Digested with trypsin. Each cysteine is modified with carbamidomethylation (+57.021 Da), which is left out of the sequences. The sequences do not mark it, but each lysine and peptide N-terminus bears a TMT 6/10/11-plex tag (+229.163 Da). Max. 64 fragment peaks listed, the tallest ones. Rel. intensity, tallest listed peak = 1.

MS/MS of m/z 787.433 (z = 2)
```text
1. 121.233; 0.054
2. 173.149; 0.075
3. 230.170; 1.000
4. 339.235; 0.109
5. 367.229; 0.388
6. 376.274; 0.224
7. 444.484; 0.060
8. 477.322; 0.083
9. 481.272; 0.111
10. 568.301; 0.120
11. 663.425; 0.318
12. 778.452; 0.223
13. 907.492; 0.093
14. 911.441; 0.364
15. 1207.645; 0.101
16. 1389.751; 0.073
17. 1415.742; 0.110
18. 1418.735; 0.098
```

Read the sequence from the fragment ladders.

Given a precursor m/z of 787.433 and a charge of 2+, the neutral mass equals 1572.851 Da.

Beginning at water plus a proton (19.018), read the y ions from the C-terminus:
y1 376.274: +357.256 = K(+229.16)
y2 477.322: +101.048 = T
y4 663.425: +186.103 = a mass that would fit S + V
y5 778.452: +115.027 = D
y6 907.492: +129.040 = E
y? 1207.645: +300.153 = residues not identified by this step
Delta mass, final y ion to intact peptide (MH+): 366.21 = H with the terminal +229.16

Here is the b series, read from the N-terminus and starting from a proton (1.007):
b1 367.229: +366.222 = H with the terminal +229.16
b2 481.272: +114.043 = N
b3 568.301: +87.029 = S
b? 911.441: +343.140 = residues not identified by this step

b 568.301 plus y 907.492 differs from the neutral mass plus two protons by 99.07 = V

These singly charged ions give only part of the sequence: HNSVED[gap 186.103]TK.

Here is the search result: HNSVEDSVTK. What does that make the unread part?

186.103: SV, 186.100 by calculation
Whole peptide: calculated 1572.851 Da, measured 1572.851.

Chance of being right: 0.99
Assigned peaks: 376.274 -> y1 | 477.322 -> y2 | 663.425 -> y4 | 778.452 -> y5 | 907.492 -> y6 | 1207.645 -> y9 | 367.229 -> b1 | 481.272 -> b2 | 568.301 -> b3 | 911.441 -> b6 | 339.235 -> a1 | 230.170 -> tag ion